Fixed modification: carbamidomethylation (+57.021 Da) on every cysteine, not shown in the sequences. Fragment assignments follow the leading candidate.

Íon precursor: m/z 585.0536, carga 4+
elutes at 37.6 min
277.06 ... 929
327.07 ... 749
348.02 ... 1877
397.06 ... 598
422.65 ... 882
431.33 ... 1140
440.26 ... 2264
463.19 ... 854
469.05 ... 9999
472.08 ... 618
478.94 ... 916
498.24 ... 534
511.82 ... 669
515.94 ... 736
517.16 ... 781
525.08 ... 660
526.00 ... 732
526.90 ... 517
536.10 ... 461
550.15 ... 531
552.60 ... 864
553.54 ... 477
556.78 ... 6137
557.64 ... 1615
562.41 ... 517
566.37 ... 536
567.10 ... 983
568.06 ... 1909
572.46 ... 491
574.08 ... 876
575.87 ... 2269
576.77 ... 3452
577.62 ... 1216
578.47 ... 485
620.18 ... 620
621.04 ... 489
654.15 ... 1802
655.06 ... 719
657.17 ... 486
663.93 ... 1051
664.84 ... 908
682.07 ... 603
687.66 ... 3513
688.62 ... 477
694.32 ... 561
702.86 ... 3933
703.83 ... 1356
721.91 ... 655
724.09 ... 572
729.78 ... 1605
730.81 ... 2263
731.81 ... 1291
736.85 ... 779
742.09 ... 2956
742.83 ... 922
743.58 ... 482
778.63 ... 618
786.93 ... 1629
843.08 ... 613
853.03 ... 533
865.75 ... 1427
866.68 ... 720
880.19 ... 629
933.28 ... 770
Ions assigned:
| m/z | ion |
|---|---|
| 397.06 | y3 +IHK |
| 525.08 | y4 +Q |
| 440.26 | y7++ +PQE |
| 702.86 | y12++ |
| 469.05 | y12+++ |
| 865.75 | y15++ +PTK |
| 663.93 | y17+++ +MK |
| 687.66 | y18+++ +A |
| 742.09 | y19+++ +Y |
| 277.06 | b2 +(ac)-AY |
| 348.02 | b3 +A |
| 478.94 | b4 +M |
| 933.28 | b8 |
| 729.78 | b13++ |
| 654.15 | y5 or y11++ |
Top hit: (ac)-AYAMKPTKPGLEEPQEQIHK [very strong]
Mods: acetylation on the N-terminus | Formula: C104H165N27O32S | Calculated monoisotopic mass: 2336.1835 Da | Error: +0.8 ppm | Share of listed intensity explained: 41% | Cleavages seen: 9 of 19 | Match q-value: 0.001 | Precursor neutral mass: 2336.185 Da | Order taken from the database: P6-K8, P9-E13, P14-E16, I18-K20

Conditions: For digestion, trypsin was used. For these spectra the fragmentation method was CID. Fragment masses are of low resolution, good to about 0.5 m/z.